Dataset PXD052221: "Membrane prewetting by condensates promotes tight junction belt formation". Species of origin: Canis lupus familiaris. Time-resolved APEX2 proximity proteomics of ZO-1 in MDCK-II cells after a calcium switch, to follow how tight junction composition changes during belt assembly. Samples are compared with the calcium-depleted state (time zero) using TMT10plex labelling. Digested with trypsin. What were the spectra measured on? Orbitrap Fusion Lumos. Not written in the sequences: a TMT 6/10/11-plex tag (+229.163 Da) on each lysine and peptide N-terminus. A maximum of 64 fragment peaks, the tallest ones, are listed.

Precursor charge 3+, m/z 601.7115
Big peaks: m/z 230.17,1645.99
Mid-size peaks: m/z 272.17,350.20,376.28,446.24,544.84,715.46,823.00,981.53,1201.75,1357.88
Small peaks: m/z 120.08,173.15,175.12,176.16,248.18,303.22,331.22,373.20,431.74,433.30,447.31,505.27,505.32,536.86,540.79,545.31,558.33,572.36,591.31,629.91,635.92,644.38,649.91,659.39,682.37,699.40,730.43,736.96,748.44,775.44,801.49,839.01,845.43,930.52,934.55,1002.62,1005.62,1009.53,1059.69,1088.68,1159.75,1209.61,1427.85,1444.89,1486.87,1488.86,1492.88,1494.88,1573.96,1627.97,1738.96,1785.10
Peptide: TDVVSKPIEK (confidence 99%)
Mods: only the fixed ones | Formula: C73[13C]12H146N15[15N]3O23 | Precursor mass error: +0.3 ppm | Cleavages seen: 8 of 9 | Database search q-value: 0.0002
Matched peaks:
230.17 whole tag
303.22 a(1)
331.22 b(1)
376.28 y(1)
446.24 b(2)
505.32 y(2)
536.86 y(5) 2+
544.84 b(6) 2+
545.31 b(3)
629.91 y(7) 2+
644.38 b(4)
649.91 b(8) 2+
715.46 y(4)
736.96 y(9) 2+
1159.75 y(6)
1357.88 y(8)
1427.85 b(9)